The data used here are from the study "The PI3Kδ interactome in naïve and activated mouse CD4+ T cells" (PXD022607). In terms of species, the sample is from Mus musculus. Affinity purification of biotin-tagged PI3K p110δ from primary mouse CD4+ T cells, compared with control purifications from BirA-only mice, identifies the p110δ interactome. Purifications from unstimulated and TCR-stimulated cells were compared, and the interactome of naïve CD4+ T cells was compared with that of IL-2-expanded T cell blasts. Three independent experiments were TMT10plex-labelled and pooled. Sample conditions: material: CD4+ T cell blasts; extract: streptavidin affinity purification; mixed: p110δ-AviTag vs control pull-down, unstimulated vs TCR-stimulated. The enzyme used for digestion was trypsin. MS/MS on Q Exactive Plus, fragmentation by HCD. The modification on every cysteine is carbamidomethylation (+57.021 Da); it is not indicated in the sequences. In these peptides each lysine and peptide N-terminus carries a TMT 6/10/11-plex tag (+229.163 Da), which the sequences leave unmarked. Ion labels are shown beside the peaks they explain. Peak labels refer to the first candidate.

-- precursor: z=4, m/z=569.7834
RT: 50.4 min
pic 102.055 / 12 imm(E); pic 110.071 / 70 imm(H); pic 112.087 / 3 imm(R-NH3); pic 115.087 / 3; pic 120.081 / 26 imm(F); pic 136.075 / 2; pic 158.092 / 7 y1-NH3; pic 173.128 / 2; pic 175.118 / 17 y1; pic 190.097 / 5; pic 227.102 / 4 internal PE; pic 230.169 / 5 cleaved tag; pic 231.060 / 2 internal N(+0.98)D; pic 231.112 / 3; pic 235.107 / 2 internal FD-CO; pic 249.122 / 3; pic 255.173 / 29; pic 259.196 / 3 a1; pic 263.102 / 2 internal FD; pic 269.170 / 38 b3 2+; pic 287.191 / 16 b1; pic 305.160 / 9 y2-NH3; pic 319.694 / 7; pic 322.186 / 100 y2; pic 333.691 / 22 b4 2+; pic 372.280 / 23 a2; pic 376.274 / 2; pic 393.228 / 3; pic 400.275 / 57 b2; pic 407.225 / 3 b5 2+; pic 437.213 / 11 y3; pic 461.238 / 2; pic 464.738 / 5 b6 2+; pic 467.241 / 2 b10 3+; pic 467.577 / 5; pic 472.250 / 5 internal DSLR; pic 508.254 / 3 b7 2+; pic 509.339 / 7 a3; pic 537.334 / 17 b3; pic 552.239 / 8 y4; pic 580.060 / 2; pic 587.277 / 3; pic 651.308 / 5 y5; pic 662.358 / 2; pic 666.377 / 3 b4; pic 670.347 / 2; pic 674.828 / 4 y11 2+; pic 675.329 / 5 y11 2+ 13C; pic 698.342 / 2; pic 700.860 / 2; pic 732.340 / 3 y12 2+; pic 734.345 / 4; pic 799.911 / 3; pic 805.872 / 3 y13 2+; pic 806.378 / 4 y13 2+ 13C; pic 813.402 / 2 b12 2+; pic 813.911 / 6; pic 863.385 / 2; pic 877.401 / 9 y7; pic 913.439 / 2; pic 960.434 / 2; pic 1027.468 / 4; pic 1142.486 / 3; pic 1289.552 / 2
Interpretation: GLHEFDSLRDPEVN(+0.98)DFR
Conf.: 99%
Could also be: none found
Error: -1.2 ppm | Matched intensity: 83% | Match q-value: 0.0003 | Observed mass: 2275.104 Da